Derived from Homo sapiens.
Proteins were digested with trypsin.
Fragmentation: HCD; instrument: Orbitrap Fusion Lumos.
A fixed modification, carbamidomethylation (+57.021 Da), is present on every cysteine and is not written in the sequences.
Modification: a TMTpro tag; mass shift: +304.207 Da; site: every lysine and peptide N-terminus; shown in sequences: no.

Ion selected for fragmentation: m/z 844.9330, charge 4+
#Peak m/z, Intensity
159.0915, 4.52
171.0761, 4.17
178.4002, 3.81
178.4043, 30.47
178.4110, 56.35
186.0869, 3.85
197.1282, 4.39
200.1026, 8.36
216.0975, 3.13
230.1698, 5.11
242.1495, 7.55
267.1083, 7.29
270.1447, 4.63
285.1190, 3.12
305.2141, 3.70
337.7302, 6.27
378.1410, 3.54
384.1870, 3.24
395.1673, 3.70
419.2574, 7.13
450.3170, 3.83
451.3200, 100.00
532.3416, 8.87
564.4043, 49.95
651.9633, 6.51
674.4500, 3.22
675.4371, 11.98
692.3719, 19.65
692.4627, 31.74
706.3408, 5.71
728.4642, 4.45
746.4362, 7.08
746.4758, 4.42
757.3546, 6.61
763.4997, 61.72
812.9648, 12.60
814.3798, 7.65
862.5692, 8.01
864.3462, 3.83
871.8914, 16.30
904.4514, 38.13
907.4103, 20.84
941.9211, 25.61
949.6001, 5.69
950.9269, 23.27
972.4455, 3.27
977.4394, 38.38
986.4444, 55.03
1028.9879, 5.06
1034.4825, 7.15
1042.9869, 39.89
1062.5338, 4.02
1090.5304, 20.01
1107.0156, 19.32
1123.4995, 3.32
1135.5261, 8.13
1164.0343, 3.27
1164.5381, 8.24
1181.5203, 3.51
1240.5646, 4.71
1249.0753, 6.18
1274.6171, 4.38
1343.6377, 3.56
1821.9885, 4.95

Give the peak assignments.
y1 = 451.32; y4 = 763.50; b15^2 = 986.44; y2 = 564.40; b16^2 = 1042.99; b15-H2O^2 = 977.44; b5 = 904.45; y3 = 692.46; b14-H2O^2 = 941.92; b14^2 = 950.93; b13^2 = 907.41; b6 = 1090.53; b3 = 692.37; b17^2 = 1107.02; b12^2 = 871.89; y3-NH3 = 675.44; b2 = 532.34; int AQ = 200.10; b19^2+i = 1164.54; b18^2 = 1135.53; y5 = 862.57; b11^2 = 814.38; int LQ = 242.15; b16-NH3^2 = 1034.48; b1 = 419.26; b21-H2O^2 = 1249.08; b9^2 = 706.34; y6 = 949.60; immonium W = 159.09; y4-NH3 = 746.48; b8 = 1274.62; a6 = 1062.53; int QG = 186.09; whole tag = 305.21; b19^2 = 1164.03; y3-H2O = 674.45; int GGT = 216.10

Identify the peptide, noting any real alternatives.
NLCPDWPSHSEDASALQGGTSVAQIK [almost certain]

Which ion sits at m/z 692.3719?
m/z 692.3719: b3, the first 3 residues (NLC), charge 1+.

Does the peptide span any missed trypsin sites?
Missed sites: 0.

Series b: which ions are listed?
b1, b2, b3, b5, b6, b8, b9, b11, b12, b13, b14, b15, b16, b17, b18 and b19.